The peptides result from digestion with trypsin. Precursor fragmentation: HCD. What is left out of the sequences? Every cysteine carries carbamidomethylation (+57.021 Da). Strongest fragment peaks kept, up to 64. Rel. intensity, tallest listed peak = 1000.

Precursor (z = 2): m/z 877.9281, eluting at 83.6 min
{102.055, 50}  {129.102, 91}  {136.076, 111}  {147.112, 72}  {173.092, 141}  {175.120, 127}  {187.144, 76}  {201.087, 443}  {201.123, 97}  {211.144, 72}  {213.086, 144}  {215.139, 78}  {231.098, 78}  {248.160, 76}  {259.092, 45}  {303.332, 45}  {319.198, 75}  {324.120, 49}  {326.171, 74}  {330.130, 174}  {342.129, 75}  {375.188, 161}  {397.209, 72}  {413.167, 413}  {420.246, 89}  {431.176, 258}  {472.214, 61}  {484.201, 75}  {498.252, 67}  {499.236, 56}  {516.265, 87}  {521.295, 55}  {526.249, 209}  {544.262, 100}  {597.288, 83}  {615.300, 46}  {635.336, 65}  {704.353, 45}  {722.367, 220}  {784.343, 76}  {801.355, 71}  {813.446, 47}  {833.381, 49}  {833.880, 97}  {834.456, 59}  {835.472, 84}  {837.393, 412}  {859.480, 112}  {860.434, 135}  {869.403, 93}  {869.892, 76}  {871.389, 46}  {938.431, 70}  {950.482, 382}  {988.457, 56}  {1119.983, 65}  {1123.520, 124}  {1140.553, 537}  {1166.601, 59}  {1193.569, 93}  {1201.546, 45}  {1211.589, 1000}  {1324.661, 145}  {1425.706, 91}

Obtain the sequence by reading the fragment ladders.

The 2+ precursor at m/z 877.9281 corresponds to a neutral mass of 1753.842 Da.

y ladder from the C-terminus, baseline water + proton = 19.018:
y1 147.112: +128.094 = K
y2 248.160: +101.048 = T
y3 319.198: +71.038 = A
y4 420.246: +101.048 = T
y5 521.295: +101.049 = T
y6 635.336: +114.041 = N
y7 722.367: +87.031 = S
y8 837.393: +115.026 = D
y9 950.482: +113.089 = L/I
y10 1140.553: +190.071 = W(+3.99)
y11 1211.589: +71.036 = A
y12 1324.661: +113.072 = L/I
y13 1425.706: +101.045 = T
Taking the last y ion from MH+ leaves 329.14 = a gap (residues unknown)

Reading the b ions from the N-terminus, with a proton (1.007) as the start:
b2 201.087: +200.080 = a gap that may be A + E (this step gives no order)
b3 330.130: +129.043 = E
b4 431.176: +101.046 = T
b5 544.262: +113.086 = L/I
b6 615.300: +71.038 = A

Together the steps give (200.080 Da)ETLAW[+3.9949]LDSNTTATK, with each open stretch written as its mass. Mass does not tell L from I, so L stands for either.

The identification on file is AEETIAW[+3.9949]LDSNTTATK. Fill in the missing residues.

200.080 = AE (calculated 200.080)
Peptide mass: 1753.837 Da (calculated).

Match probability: 0.90
Fragment assignments: imm E at 102.055, y1-H2O at 129.102, y1 at 147.112, a2 at 173.092, int. TI-CO at 187.144, b2 at 201.087, int. ET-H2O at 213.086, int. TI at 215.139, int. ET at 231.098, y2 at 248.160, int. EE at 259.092, y3 at 319.198, b3 at 330.130, int. TTAT at 375.188, b4-H2O at 413.167, y4 at 420.246, b4 at 431.176, a5 at 516.265, y5 at 521.295, b5-H2O at 526.249, b5 at 544.262, b6-H2O at 597.288, b6 at 615.300, y6 at 635.336, y7-H2O at 704.353, y7 at 722.367, y8 at 837.393, parent-NH3^2+ at 869.403, y9 at 950.482, y10-NH3 at 1123.520, y10 at 1140.553, y11-H2O at 1193.569, y11 at 1211.589, y12 at 1324.661, y13 at 1425.706